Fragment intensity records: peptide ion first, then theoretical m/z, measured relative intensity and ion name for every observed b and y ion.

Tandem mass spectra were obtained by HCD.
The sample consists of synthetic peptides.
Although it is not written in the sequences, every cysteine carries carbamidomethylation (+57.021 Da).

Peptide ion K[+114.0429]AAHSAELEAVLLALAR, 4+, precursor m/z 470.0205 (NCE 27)
561.7805: 100 (b10++)
430.2773: 62 (y4)
543.3613: 50 (y5)
611.3148: 40 (b11++)
526.2620: 37 (b9++)
656.4454: 22 (y6)
359.2401: 21 (y3)
461.7407: 11 (b8++)
667.8568: 11 (b12++)
1122.5538: 10 (b10)
246.1561: 6 (y2)
272.1843: 5 (y5++)
809.3900: 5 (b7)
328.7263: 4 (y6++)
405.1987: 4 (b7++)
175.1190: 3 (y1)
922.4741: 3 (b8)
1051.5167: 3 (b9)
1221.6222: 3 (b11)
680.3475: 1 (b6)
724.3988: 1 (b13++)
755.5138: 1 (y7)

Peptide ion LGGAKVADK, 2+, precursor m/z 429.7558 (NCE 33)
745.4203: 100 (y8)
373.2138: 82 (y8++)
147.1128: 46 (y1)
432.2453: 37 (y4)
688.3988: 27 (y7)
171.1128: 22 (b2)
333.1768: 22 (y3)
344.7030: 22 (y7++)
262.1397: 17 (y2)
560.3402: 17 (y5)
228.1343: 11 (b3)
712.3988: 10 (b8)
427.2664: 9 (b5)
631.3774: 8 (y6)
597.3719: 7 (b7)
316.1923: 6 (y6++)
526.3348: 6 (b6)
299.1714: 5 (b4)
280.6738: 3 (y5++)

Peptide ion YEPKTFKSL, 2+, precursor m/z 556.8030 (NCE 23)
820.4927: 100 (y7)
410.7500: 98 (y7++)
293.1132: 67 (b2)
219.1339: 18 (y2)
894.4720: 14 (b7)
491.2556: 13 (b8++)
595.3450: 7 (y5)
475.2713: 4 (y8++)
447.7396: 3 (b7++)
723.4399: 3 (y6)
766.3770: 3 (b6)
132.1019: 2 (y1)
494.2973: 2 (y4)
619.3086: 2 (b5)
347.2289: 1 (y3)

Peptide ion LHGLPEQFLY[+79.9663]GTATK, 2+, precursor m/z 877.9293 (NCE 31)
308.1717: 100 (b3)
251.1503: 79 (b2)
1334.6028: 60 (y11)
1335.6133: 52 (b11)
421.2558: 46 (b4)
1504.7084: 23 (y13)
720.2964: 14 (y6)
147.1128: 13 (y1)
821.3873: 13 (y14++)
248.1605: 11 (y2)
668.3103: 10 (b11++)
833.3804: 10 (y7)
980.4489: 10 (y8)
477.2667: 8 (y5)
667.8051: 7 (y11++)
319.1976: 6 (y3)
775.4097: 5 (b7)
922.4781: 3 (b8)
1035.5621: 3 (b9)
647.3511: 2 (b6)

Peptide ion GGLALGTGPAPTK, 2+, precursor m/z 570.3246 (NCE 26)
728.3937: 100 (y8)
299.1714: 45 (b4)
841.4778: 43 (y9)
228.1343: 30 (b3)
570.3246: 26 (y6)
345.2133: 20 (y3)
412.2554: 17 (b5)
912.5149: 17 (y10)
671.3723: 15 (y7)
513.3031: 9 (y5)
469.2769: 3 (b6)
147.1128: 2 (y1)
248.1605: 2 (y2)
421.2425: 2 (y9++)
456.7611: 2 (y10++)
795.4359: 2 (b10)

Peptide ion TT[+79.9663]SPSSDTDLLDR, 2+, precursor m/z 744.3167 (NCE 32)
1118.5323: 100 (y10)
559.7698: 78 (y10++)
1021.4796: 56 (y9)
934.4476: 35 (y8)
516.3140: 25 (y4)
732.3887: 25 (y6)
175.1190: 20 (y1)
847.4156: 18 (y7)
283.0690: 15 (b2)
1205.5645: 11 (y11)
403.2299: 10 (y3)
290.1459: 9 (y2)
631.3409: 8 (y5)
370.1010: 2 (b3)

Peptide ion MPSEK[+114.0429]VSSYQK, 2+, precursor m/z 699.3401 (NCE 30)
633.8199: 100 (y10++)
1169.5797: 28 (y9)
612.2988: 25 (y5)
711.3672: 21 (y6)
953.5051: 15 (y7)
1266.6324: 14 (y10)
585.2935: 11 (y9++)
147.1128: 10 (y1)
525.2667: 9 (y4)
1082.5476: 9 (y8)
786.3815: 8 (b6)
229.1005: 7 (b2)
275.1714: 7 (y2)
316.1326: 7 (b3)
687.3130: 7 (b5)
438.2347: 5 (y3)
1123.5088: 5 (b9)
445.1751: 3 (b4)
477.2562: 3 (y7++)
873.4135: 3 (b7)
1251.5674: 3 (b10)
960.4455: 2 (b8)
541.7775: 1 (y8++)
626.2874: 1 (b10++)

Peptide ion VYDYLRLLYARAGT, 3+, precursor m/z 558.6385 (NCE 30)
706.3882: 100 (y12++)
787.9199: 66 (y13++)
648.8748: 26 (y11++)
638.3256: 7 (y6)
263.1390: 5 (b2)
567.3431: 5 (y10++)
120.0655: 3 (y1)
378.1660: 2 (b3)
475.2623: 2 (y5)
510.8011: 2 (y9++)
751.4097: 2 (y7)
864.4938: 2 (y8)
923.4985: 1 (b7)

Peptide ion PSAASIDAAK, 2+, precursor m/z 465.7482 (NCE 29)
833.4363: 100 (y9)
746.4043: 56 (y8)
185.0921: 29 (b2)
675.3672: 27 (y7)
604.3301: 25 (y6)
289.1870: 19 (y3)
147.1128: 17 (y1)
256.1292: 15 (b3)
404.2140: 12 (y4)
218.1499: 8 (y2)
327.1663: 8 (b4)
642.3093: 8 (b7)
517.2980: 7 (y5)
414.1983: 3 (b5)
713.3464: 2 (b8)

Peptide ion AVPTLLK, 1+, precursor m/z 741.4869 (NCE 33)
571.3813: 100 (y5)
373.2809: 14 (y3)
260.1969: 13 (y2)
482.2973: 13 (b5)
595.3813: 7 (b6)
147.1128: 6 (y1)
171.1128: 5 (b2)
369.2133: 5 (b4)
474.3286: 5 (y4)
268.1656: 4 (b3)
670.4498: 2 (y6)

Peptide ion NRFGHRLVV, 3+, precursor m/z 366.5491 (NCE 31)
384.7043: 100 (b6++)
441.2463: 23 (b7++)
118.0863: 17 (y1)
475.2412: 14 (b4)
271.1513: 13 (b2)
486.3398: 10 (y4)
490.7805: 7 (b8++)
612.3001: 7 (b5)
306.6537: 4 (b5++)
217.1547: 3 (y2)
418.2197: 3 (b3)
623.3987: 3 (y5)
680.4202: 3 (y6)
312.2030: 2 (y5++)

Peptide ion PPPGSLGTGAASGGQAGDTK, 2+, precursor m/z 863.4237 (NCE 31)
814.8973: 100 (y19++)
248.1605: 18 (y2)
766.3710: 18 (y18++)
1531.7347: 16 (y18)
1177.5443: 9 (y14)
1478.6870: 8 (b18)
491.2460: 7 (y5)
820.3795: 6 (y9)
195.1128: 5 (b2)
420.2089: 5 (y4)
1019.4752: 5 (y12)
733.3475: 4 (y8)
891.4166: 4 (y10)
147.1128: 3 (y1)
906.4680: 3 (b11)
1120.5229: 3 (y13)
1290.6284: 3 (y15)
349.1870: 2 (b4)
363.1874: 2 (y3)
436.2191: 2 (b5)
676.3260: 2 (y7)
835.4308: 2 (b10)
962.4537: 2 (y11)
1235.6014: 2 (b15)
1377.6605: 2 (y16)
1434.6819: 2 (y17)
549.3031: 1 (b6)
993.5000: 1 (b12)